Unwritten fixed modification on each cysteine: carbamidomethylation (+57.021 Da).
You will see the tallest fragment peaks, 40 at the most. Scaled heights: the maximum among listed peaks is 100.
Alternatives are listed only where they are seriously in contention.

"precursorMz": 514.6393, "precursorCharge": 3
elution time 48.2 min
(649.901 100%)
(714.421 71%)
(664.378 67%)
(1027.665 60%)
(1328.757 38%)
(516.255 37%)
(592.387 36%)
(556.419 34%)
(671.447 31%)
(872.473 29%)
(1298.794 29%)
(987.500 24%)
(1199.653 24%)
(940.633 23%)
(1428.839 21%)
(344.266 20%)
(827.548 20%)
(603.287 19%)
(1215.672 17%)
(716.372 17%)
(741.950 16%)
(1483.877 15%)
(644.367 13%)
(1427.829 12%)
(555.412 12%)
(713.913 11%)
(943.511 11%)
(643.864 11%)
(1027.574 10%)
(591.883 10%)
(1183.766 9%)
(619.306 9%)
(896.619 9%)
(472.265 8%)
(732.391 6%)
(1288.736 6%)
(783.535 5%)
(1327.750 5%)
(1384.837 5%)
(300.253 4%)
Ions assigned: {"619.306": "y5", "732.391": "y6", "1215.672": "y10", "516.255": "z4", "603.287": "z5", "716.372": "z6", "872.473": "z7", "987.500": "z8", "1199.653": "z10", "1327.750": "z11", "664.378": "z11^2", "713.913": "z12^2", "344.266": "c3", "556.419": "c5", "671.447": "c6", "827.548": "c7", "940.633": "c8", "1027.665": "c9", "1183.766": "c10", "592.387": "c10^2", "1298.794": "c11", "649.901": "c11^2", "1427.829": "c12", "714.421": "c12^2", "1328.757": "z11+1", "555.412": "c5-1"}
First choice: VVKVIDRLSRDEL (secure)
Modifications: none; Formula: C67H120N20O21; Calculated mass: 1540.8937 Da; Bonds covered: 11 of 12; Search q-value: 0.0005; Organism: Homo sapiens; Order not shown by the fragments: V4-I5

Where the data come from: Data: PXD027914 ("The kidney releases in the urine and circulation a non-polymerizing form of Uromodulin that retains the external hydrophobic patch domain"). In terms of species, the sample is from Homo sapiens. Sample details: method: Orbitrap Fusion Lumos, chymotrypsin digest, EThcD. The proteins had been digested by chymotrypsin. Peptide fragmentation: EThcD.